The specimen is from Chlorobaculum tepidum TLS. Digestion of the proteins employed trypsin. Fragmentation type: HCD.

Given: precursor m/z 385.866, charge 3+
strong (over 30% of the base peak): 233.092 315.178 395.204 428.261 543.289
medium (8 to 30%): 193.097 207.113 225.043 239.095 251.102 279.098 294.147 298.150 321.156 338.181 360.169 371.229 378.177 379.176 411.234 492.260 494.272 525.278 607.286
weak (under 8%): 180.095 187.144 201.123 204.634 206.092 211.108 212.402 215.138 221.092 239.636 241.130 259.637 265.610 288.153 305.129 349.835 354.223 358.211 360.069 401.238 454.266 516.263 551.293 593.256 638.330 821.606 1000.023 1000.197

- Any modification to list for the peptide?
  Yes, it has oxidation on M4.

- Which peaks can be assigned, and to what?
  259.637	b4++
294.147	b5-H2O++
321.156	y2-NH3
338.181	y2
371.229	b3
378.177	y3-NH3
395.204	y3
454.266	b4-CH4SO
494.272	y4
551.293	y5
638.330	y6

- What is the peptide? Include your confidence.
  KLEM[+15.9949]SGVGYR [almost certain, 99%]